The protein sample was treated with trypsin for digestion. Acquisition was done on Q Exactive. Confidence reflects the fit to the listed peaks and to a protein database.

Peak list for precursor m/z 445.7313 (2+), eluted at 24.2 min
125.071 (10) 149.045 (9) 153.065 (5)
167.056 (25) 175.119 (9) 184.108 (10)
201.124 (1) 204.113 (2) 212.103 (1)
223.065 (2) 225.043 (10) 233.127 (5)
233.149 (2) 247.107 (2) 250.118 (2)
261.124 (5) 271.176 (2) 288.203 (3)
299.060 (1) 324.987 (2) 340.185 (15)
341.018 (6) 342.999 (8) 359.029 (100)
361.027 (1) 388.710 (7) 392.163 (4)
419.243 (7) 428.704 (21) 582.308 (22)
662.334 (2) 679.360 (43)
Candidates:
* NPPYMIR (99%)
Modifications: none | Molecular formula: C40H63N11O10S | Share of listed intensity explained: 36% | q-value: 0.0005 | Residues the ladder does not order: none
Peaks accounted for: y5 at 679.360; y4 at 582.308; y5^2 at 340.185; a2 at 184.108; y1 at 175.119; y6^2 at 388.710; y3 at 419.243; internal PYM at 392.163; y2 at 288.203; y5-17 at 662.334; y2-17 at 271.176; b2 at 212.103